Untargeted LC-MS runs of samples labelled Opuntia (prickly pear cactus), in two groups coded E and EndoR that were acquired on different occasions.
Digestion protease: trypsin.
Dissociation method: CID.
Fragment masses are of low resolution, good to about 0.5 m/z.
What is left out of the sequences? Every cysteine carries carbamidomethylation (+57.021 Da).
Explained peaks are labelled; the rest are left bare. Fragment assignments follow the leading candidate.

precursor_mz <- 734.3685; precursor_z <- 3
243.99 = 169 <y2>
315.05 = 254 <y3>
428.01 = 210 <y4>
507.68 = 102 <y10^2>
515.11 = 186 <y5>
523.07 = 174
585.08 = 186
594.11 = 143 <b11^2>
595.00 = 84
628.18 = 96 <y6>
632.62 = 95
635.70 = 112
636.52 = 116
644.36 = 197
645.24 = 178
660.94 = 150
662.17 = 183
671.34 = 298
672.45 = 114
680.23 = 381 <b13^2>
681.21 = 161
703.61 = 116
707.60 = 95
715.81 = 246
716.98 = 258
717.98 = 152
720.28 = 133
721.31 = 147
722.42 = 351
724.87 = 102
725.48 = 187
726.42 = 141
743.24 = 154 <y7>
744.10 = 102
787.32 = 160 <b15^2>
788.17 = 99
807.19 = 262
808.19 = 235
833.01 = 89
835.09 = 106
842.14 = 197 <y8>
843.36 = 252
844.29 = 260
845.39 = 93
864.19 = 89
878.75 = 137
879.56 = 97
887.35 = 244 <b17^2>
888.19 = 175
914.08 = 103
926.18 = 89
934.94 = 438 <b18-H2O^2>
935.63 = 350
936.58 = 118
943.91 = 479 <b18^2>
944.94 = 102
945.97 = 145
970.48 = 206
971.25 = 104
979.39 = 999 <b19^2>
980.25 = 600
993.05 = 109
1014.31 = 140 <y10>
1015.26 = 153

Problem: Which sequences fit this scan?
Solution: SHGPYVCGETVTAVDLSLAPK (confidence 99%)

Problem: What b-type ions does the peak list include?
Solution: b11, b13, b15, b17, b18 and b19.

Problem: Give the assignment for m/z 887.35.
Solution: The ion observed at m/z 887.35 is b17^2. It represents the first 17 residues (SHGPYVCGETVTAVDLS), charge 2+.

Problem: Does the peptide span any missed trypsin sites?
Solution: It has none.

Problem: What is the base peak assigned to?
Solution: The ion at m/z 979.39 is b19^2, corresponding to the first 19 residues (SHGPYVCGETVTAVDLSLA), charge 2+.